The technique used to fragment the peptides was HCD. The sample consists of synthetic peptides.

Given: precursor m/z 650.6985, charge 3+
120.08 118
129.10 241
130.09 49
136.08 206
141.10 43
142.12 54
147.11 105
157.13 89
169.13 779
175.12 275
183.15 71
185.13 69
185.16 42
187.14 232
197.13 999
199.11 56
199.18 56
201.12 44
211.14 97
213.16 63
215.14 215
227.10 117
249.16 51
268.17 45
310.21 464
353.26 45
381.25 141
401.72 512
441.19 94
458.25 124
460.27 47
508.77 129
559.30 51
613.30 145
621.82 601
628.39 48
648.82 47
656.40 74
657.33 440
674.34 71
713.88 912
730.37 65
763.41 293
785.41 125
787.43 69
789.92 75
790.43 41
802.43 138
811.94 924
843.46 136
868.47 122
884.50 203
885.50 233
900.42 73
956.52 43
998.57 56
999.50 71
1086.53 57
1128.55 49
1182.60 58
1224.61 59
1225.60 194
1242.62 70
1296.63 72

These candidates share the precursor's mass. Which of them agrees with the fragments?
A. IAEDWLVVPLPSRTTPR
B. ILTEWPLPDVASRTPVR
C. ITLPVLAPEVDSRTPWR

Answer: C

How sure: very strong
Assignments: 157.13 (LA-CO internal), 175.12 (y1), 183.15 (LP-CO internal), 185.13 (LA internal), 185.16 (VL-CO internal), 187.14 (a2), 197.13 (b2-H2O), 199.11 (TP internal), 211.14 (LP internal), 213.16 (VL internal), 215.14 (b2), 227.10 (PE internal), 310.21 (b3-H2O), 381.25 (PVLA internal), 401.72 (y6 2+), 458.25 (y3), 508.77 (y8 2+), 559.30 (y4), 613.30 (y10-NH3 2+), 621.82 (y10 2+), 648.82 (y11-NH3 2+), 657.33 (y11 2+), 713.88 (y12 2+), 763.41 (y13 2+), 785.41 (y6-NH3), 802.43 (y6), 811.94 (y14 2+), 868.47 (y15 2+), 999.50 (y8-NH3), 1128.55 (y9-NH3), 1224.61 (y10-H2O), 1225.60 (y10-NH3), 1242.62 (y10), 1296.63 (y11-NH3)
Likely also present: FRGVPVLDLYLAQQAEK (3+), giving 147.11 (y1), 460.27 (b4), 674.34 (y6), 787.43 (y7), 884.50 (b8)